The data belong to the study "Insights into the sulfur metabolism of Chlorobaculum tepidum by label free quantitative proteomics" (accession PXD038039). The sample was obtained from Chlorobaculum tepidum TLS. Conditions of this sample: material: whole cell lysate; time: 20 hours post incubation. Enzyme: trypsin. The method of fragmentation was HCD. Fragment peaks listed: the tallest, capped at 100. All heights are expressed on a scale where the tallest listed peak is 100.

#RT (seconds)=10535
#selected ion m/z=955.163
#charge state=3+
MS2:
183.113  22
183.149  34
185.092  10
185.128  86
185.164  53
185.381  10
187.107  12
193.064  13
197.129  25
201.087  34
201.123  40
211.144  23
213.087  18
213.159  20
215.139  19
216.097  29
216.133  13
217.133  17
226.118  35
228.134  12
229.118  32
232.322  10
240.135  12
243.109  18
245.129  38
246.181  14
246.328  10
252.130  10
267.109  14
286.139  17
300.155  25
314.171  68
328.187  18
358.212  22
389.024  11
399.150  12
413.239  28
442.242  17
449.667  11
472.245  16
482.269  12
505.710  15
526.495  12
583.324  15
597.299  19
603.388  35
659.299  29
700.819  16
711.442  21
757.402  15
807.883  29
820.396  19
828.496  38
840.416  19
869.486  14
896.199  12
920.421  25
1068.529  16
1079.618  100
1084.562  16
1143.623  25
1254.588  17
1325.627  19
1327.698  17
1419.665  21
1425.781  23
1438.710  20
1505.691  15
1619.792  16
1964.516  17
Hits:
1) LDVLRPM(ox)IWDAVLAADLDKDTGYTR 90%
Mods: oxidation on M7; Molecular formula: C127H203N33O40S; Calculated mass: 2862.4586 Da; Cleavages seen: 8 of 24
Interpreted peaks: y5+ = 597.299, y7+ = 840.416, y9+ = 1068.529, y11+ = 1254.588, y12+ = 1325.627, y13+ = 1438.710, b2+ = 229.118, b3+ = 328.187, a2+ = 201.123